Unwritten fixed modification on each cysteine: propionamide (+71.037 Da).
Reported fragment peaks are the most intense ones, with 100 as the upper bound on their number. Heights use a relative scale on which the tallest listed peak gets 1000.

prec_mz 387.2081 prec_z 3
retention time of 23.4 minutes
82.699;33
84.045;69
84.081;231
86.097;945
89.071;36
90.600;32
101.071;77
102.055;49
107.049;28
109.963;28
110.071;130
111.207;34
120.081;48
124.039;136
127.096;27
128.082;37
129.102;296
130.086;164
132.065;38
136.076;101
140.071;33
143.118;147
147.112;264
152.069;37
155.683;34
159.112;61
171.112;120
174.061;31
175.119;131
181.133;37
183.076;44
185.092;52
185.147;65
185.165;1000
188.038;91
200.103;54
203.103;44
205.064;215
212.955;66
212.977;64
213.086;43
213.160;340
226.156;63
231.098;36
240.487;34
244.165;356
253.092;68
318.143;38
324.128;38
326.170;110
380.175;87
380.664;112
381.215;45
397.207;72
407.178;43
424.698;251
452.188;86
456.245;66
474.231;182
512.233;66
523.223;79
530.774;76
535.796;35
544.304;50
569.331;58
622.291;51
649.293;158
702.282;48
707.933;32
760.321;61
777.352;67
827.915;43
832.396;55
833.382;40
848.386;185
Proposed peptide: no confident match
Observed mass: 1158.602 Da

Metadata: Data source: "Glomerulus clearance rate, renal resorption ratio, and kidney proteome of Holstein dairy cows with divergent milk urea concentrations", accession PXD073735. Origin (species): Bos taurus. The sample: strain: German Holstein; material: kidney cortex and medulla; medium: total mixed ration, 15% crude protein. The proteins underwent trypsin digestion. The peptides were measured on Q Exactive HF.